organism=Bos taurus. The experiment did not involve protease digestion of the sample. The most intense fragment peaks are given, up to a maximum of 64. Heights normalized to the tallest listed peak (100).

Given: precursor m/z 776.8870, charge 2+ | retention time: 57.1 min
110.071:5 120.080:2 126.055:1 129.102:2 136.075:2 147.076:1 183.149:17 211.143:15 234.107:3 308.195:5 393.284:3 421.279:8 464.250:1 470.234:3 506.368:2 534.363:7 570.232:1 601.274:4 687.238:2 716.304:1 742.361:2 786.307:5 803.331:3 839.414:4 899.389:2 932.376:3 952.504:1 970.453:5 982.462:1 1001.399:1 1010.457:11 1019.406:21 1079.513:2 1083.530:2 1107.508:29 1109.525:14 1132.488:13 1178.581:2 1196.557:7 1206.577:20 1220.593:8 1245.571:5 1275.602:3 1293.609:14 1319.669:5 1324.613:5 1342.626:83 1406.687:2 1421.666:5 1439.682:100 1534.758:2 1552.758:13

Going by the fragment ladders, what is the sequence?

For precursor m/z 776.8870 and charge 2+: neutral mass 1551.759 Da.

y series from the C-terminal end, starting value H2O + H+ (19.018):
y1 147.076: +128.058 = Q
y2 234.107: +87.031 = S
y4 470.234: +236.127 = possibly H + V
y5 601.274: +131.040 = M
y6 716.304: +115.030 = D
y7 803.331: +87.027 = S
y8 932.376: +129.045 = E
y9 1019.406: +87.030 = S
y10 1132.488: +113.082 = L/I
y11 1245.571: +113.083 = L/I
y12 1342.626: +97.055 = P
y13 1439.682: +97.056 = P
MH+ exceeds the last y ion by 113.08, corresponding to L/I

The b series is read from the N-terminus and starts from a proton (1.007):
b2 211.143: +210.136 = possibly L/I + P
b3 308.195: +97.052 = P
b4 421.279: +113.084 = L/I
b5 534.363: +113.084 = L/I
b 952.504: +418.141 = a gap that this step does not resolve
b 1083.530: +131.026 = M
b 1220.593: +137.063 = H
b 1319.669: +99.076 = V
b 1406.687: +87.018 = S
Whole peptide (MH+, less water) minus the last b ion: 128.07 = Q

Sequence matched: LPPLISESDMHVSQ (theoretical mass 1551.760 Da). The ladders do not distinguish L from I.

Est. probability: 0.99
Peaks accounted for:
- imm. H, 110.07
- y1+, 147.08
- a2+, 183.15
- b2+, 211.14
- y2+, 234.11
- b3+, 308.20
- a4+, 393.28
- b4+, 421.28
- y4+, 470.23
- a5+, 506.37
- b5+, 534.36
- y5+, 601.27
- y6+, 716.30
- y7-NH3+, 786.31
- y7+, 803.33
- y8+, 932.38
- b9+, 952.50
- y9-H2O+, 1001.40
- y9+, 1019.41
- b10+, 1083.53
- y10+, 1132.49
- b11+, 1220.59
- y11+, 1245.57
- b12+, 1319.67
- y12-H2O+, 1324.61
- y12+, 1342.63
- b13+, 1406.69
- y13-H2O+, 1421.67
- y13+, 1439.68
- precursor+, 1552.76